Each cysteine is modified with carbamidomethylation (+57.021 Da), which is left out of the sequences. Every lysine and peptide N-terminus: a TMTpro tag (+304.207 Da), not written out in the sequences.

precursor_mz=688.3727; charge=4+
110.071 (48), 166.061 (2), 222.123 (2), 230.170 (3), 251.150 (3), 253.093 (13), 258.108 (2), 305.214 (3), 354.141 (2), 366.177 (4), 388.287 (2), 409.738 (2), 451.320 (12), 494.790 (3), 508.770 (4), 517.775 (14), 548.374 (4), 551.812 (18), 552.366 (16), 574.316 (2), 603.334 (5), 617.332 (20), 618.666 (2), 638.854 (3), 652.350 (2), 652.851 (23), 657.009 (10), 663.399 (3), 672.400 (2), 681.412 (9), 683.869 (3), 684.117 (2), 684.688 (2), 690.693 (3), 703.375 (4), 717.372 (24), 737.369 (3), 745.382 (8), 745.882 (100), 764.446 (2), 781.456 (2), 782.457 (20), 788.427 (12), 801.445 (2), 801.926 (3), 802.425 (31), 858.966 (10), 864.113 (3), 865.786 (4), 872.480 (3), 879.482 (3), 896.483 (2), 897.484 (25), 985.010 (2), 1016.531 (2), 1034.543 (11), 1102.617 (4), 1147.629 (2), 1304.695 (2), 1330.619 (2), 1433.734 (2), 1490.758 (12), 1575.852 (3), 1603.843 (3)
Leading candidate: ERVEAVNMAEGIIHDTETK, probability 98%
Modified residues: only the fixed ones; Formula: C105[13C]14H198N28[15N]4O39S; Calculated monoisotopic mass: 2749.4566 Da; Intensity explained: 88%; Backbone bonds with an ion: 14 of 18; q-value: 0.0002; From protein: Stress-70 protein, mitochondrial (HSPA9, P38646); Location: 577-595
Peak assignments:
110.071 48 imm(H)
166.061 2 ?
222.123 2 ?
230.170 3 ?
251.150 3 internal IH
253.093 13 internal HD
258.108 2 internal AEG
305.214 3 cleaved tag
354.141 2 internal HDT
366.177 4 internal IHD
388.287 2 ?
409.738 2 b4^2
451.320 12 y1
494.790 3 b6^2
508.770 4 y6-H2O^2
517.775 14 y6^2
548.374 4 ?
551.812 18 b7^2
552.366 16 y2
574.316 2 y7^2
603.334 5 ?
617.332 20 b8^2
618.666 2 b14^3
638.854 3 ?
652.350 2 ?
652.851 23 b9^2
657.009 10 b15^3
663.399 3 y3-H2O
672.400 2 b3-NH3
681.412 9 y3
683.869 3 p-H2O^4
684.117 2 p-NH3^4
684.688 2 ?
690.693 3 b16^3
703.375 4 ?
717.372 24 b10^2
737.369 3 b11-NH3^2
745.382 8 ?
745.882 100 b11^2
764.446 2 y4-H2O
781.456 2 ?
782.457 20 y4
788.427 12 ?
801.445 2 b4-NH3
801.926 3 ?
802.425 31 b12^2
858.966 10 b13^2
864.113 3 ?
865.786 4 ?
872.480 3 b5-NH3
879.482 3 ?
896.483 2 ?
897.484 25 y5
985.010 2 b15^2
1016.531 2 y6-H2O
1034.543 11 y6
1102.617 4 b7
1147.629 2 y7
1304.695 2 b9
1330.619 2 ?
1433.734 2 b10
1490.758 12 b11
1575.852 3 a12
1603.843 3 b12

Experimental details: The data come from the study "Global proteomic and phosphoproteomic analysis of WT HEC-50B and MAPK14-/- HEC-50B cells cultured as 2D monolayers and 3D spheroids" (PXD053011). Species of origin: Homo sapiens. Recorded for this sample: strain: HEC-50B; material: cells; time: 12 days culture; extract: phosphopeptides (Fe-NTA enrichment); mixed conditions: wild type and MAPK14 knockout, 2D monolayer and 3D spheroid; fraction: 1. The peptides come from proteins digested with trypsin. MS/MS on Orbitrap Exploris 480, fragmentation by HCD.